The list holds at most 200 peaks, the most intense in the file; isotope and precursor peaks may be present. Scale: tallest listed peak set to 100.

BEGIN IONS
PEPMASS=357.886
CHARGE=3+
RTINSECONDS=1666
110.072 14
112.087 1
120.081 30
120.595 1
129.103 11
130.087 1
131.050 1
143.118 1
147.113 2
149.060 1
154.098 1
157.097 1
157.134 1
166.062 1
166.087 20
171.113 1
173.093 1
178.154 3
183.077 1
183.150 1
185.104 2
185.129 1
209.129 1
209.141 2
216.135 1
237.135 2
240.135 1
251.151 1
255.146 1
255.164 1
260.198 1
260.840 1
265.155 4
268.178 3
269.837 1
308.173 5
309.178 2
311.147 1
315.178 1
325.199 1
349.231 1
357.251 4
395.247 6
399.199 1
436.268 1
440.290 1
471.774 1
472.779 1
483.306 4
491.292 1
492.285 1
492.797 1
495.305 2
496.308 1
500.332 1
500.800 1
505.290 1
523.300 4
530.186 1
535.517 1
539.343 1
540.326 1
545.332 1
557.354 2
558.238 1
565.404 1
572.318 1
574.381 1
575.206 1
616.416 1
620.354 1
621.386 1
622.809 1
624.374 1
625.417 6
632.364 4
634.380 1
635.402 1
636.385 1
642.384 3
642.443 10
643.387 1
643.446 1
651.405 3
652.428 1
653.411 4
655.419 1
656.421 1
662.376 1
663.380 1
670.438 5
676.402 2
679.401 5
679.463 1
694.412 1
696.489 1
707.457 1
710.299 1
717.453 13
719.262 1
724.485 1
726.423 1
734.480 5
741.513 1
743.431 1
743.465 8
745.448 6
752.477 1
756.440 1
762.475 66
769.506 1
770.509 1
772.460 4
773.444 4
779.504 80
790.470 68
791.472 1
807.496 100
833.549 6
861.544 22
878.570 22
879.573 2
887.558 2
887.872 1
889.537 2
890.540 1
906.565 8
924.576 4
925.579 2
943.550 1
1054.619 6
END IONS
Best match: KRSKGIHVF
Probability: 99%
Next best: none
Modifications: none | Matched intensity: 62% | Cleavages seen: 6 of 8 | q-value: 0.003 | Protein match: RalA-binding protein 1 (RALBP1, Q15311) | Location: 104-112 | Taxon: Homo sapiens | Precursor neutral mass: 1070.636 Da | Residues the ladder does not order: R2-K4
Peak labels:
| m/z | ion |
|---|---|
| 807.50 | b7 |
| 779.50 | a7 |
| 790.47 | b7-17 |
| 120.08 | F immonium |
| 878.57 | a8 |
| 166.09 | y1 |
| 110.07 | H immonium |
| 642.44 | a6 |
| 906.57 | b8 |
| 395.25 | b7-18(2+) |
| 308.17 | GIH internal |
| 670.44 | b6 |
| 265.16 | y2 |
| 483.31 | b4-17 |
| 653.41 | b6-17 |
| 268.18 | b2-17 |
| 237.14 | HV internal |
| 889.54 | b8-17 |
| 309.18 | GIH internal M+1 |
| 209.14 | HV-28 internal |
| 879.57 | a8 M+1 |
| 557.35 | b5 |
| 890.54 | b8-17 M+1 |
| 436.27 | KGIH internal |
| 943.55 | y8 |
| 251.15 | IH internal |
| 540.33 | b5-17 |
| 500.33 | b4 |
| 539.34 | b5-18 |
| 216.14 | SK internal |
| 572.32 | y5 |
| 171.11 | GI internal |
| 652.43 | b6-18 |
| 143.12 | GI-28 internal |
| 112.09 | R-17 immonium |
| 643.45 | a6 M+1 |
| 791.47 | b7-17 M+1 |

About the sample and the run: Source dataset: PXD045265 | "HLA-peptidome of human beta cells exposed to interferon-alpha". The sample was sourced from Homo sapiens. Conditions of this sample: strain: ECN90 beta-cell line; material: pancreatic beta cells; treatment: interferon-alpha; fraction: even HPLC fractions pool. Sample preparation did not include digestion with a protease. The mass spectrometer was Q Exactive HF.